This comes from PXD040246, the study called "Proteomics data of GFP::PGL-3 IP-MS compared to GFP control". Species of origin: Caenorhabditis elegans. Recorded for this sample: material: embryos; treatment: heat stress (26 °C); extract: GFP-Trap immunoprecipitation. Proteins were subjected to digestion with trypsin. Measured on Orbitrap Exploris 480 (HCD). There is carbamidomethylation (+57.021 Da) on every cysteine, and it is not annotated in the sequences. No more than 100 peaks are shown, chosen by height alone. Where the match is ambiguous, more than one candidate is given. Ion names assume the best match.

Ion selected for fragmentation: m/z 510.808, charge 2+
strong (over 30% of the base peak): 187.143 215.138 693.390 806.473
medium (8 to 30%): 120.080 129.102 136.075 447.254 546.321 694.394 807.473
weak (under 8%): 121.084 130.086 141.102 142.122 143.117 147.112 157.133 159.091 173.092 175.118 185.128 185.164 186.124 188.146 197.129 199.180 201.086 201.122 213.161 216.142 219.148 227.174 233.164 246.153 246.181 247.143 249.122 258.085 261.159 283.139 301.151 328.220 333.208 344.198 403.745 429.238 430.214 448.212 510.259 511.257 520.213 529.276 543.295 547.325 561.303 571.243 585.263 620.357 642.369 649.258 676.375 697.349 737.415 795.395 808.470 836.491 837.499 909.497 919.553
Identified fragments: 120.080 (immonium F), 121.084 (immonium F isotope), 129.102 (y1-H2O), 130.086 (y1-NH3), 147.112 (y1), 187.143 (a2), 188.146 (a2 isotope), 197.129 (b2-H2O), 199.180 (int(LI-CO)), 215.138 (b2), 216.142 (b2 isotope), 219.148 (int(FV-CO)), 227.174 (int(LI)), 233.164 (int(IF-CO)), 246.181 (y2), 247.143 (int(FV)), 261.159 (int(IF)), 283.139 (int(VNS-H2O)), 301.151 (int(VNS)), 328.220 (b3), 333.208 (y3), 403.745 (y7²⁺), 429.238 (y4-H2O), 447.254 (y4), 546.321 (y5), 547.325 (y5 isotope), 693.390 (y6), 694.394 (y6 isotope), 806.473 (y7), 807.473 (y7 isotope), 808.470 (y7 2nd isotope), 919.553 (y8)
Top hit: TLIFVNSVK [99%]
Monoisotopic mass: 1019.6015 Da
Backbone bonds with an ion: 8 of 8
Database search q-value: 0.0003
Protein's organism: Caenorhabditis elegans
Precursor neutral mass: 1019.601 Da
Order not shown by the fragments: none